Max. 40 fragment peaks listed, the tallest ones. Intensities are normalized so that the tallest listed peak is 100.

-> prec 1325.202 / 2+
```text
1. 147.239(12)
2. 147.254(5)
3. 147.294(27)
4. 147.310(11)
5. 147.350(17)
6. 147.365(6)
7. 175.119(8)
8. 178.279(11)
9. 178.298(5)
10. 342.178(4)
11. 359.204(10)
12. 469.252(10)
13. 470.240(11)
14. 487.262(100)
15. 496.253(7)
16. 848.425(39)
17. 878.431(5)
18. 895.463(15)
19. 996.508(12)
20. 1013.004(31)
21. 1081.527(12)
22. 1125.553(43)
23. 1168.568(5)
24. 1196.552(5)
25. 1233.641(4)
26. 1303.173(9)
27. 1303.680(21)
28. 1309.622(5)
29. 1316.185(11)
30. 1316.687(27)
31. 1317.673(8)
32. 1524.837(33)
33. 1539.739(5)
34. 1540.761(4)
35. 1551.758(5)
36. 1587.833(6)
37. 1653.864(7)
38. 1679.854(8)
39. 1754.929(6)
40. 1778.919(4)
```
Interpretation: LVALLDTLDRWIDETPPVDQPSR, probability 90%
Formula: C118H189N31O38
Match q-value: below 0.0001
Organism: Mus musculus
Neutral mass: 2648.389 Da
Order not fixed by the main ion series: L1-D6, T7-D9, W11-D13, P16-D19, P21-S22
Assignments:
175.119 y1 +R
359.204 y3 +PS
487.262 y4 +Q
895.463 y8
996.508 y9 +T
1125.553 y10 +E
1539.739 y13 +WID
848.425 y14 2+ +R
1013.004 y17 2+ +TLD
1524.837 b13
1754.929 b15 +ET
342.178 y3-NH3
469.252 y4-H2O
470.240 y4-NH3
878.431 y8-NH3
1316.185 prec-H2O 2+
1316.687 prec-NH3 2+
Likely also present: ALTTGDISLVKELLDSGINVDSSFR, 2+, precursor 1325.70. Ions: y4 496.253, y10 1081.527, y11 1196.552, y14 1551.758, y15 1679.854, y16 1778.919

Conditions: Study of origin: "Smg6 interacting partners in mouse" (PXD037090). Species of origin: Mus musculus. Proteolysis was carried out with trypsin. The peptide ions were fragmented by HCD; the mass spectrometer was LTQ Orbitrap Elite.